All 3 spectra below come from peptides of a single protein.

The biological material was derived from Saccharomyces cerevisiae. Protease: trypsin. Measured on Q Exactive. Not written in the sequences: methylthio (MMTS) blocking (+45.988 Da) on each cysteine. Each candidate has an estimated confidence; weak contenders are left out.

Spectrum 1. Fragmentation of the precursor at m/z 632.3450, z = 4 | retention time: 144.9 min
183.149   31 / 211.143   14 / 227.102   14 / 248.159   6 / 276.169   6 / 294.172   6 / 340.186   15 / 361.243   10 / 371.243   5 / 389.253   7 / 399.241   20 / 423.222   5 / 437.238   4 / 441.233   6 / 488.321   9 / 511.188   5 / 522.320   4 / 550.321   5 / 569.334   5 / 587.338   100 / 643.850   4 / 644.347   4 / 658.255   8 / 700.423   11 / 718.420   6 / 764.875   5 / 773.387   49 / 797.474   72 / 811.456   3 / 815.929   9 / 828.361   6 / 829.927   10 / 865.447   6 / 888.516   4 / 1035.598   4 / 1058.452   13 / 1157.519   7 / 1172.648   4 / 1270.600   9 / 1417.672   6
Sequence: KFIVTEGIFHNSGDLAPLPELTK [99%]
What each peak is: int. PL-CO = 183.15; int. PL = 211.14; int. PE = 227.10; y2 = 248.16; b2 = 276.17; y5^2 = 294.17; int. LPE = 340.19; y3 = 361.24; b3-H2O = 371.24; b3 = 389.25; y7^2 = 399.24; int. PLPE = 437.24; int. PELT = 441.23; b4 = 488.32; int. PLPEL = 550.32; y5 = 587.34; b11^2 = 643.85; b11^2 M+1 = 644.35; y6 = 700.42; b14-NH3^2 = 764.88; b14^2 = 773.39; y7 = 797.47; b15^2 = 829.93; b16^2 = 865.45; b8 = 888.52; b10 = 1172.65

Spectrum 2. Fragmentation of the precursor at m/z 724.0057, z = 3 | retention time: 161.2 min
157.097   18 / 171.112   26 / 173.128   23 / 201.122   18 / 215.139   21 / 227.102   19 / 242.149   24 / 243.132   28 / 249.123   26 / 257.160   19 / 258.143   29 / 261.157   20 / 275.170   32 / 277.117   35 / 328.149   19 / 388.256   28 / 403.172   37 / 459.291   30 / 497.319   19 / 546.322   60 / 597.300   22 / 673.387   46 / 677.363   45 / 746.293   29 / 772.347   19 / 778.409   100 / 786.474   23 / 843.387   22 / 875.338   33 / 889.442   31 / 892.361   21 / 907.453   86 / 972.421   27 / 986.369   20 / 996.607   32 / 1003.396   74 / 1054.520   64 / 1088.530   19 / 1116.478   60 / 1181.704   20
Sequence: KFGYTCEQLFETMSALQK [99%]
What each peak is: int. QL = 242.15; int. FE-CO = 249.12; y2-H2O = 257.16; y2-NH3 = 258.14; int. LF = 261.16; y2 = 275.17; int. FE = 277.12; y3 = 388.26; y4 = 459.29; y5 = 546.32; b5 = 597.30; y6 = 677.36; b6 = 746.29; y7 = 778.41; b7 = 875.34; y8-H2O = 889.44; y8 = 907.45; b8-NH3 = 986.37; b8 = 1003.40; y9 = 1054.52; b9 = 1116.48

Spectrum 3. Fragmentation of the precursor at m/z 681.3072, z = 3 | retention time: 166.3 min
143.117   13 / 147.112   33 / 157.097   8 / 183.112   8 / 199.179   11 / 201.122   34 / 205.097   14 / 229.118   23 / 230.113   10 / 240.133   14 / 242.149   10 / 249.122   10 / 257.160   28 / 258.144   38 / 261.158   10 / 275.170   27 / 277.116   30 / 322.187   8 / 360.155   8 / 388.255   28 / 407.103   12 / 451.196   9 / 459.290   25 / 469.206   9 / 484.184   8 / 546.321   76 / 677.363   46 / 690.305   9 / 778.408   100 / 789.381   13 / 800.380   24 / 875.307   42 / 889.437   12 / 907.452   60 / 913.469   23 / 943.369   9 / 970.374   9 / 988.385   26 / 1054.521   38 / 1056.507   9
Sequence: FGYTCEQLFETMSALQK [99%]
What each peak is: y1 = 147.11; b2 = 205.10; int. QL = 242.15; int. FE-CO = 249.12; y2-H2O = 257.16; y2-NH3 = 258.14; int. LF = 261.16; y2 = 275.17; int. FE = 277.12; y3 = 388.26; int. CEQ = 407.10; b4-H2O = 451.20; y4 = 459.29; b4 = 469.21; y5 = 546.32; y6 = 677.36; y7 = 778.41; b7 = 875.31; y8-H2O = 889.44; y8 = 907.45; b8-H2O = 970.37; b8 = 988.39; y9 = 1054.52

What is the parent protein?
Serine palmitoyltransferase 1 (LCB1, P25045).

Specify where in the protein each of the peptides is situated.
KFIVTEGIFHNSGDLAPLPELTK (286-308), KFGYTCEQLFETMSALQK (457-474), FGYTCEQLFETMSALQK (458-474).

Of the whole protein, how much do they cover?
7% (41 of 558 residues).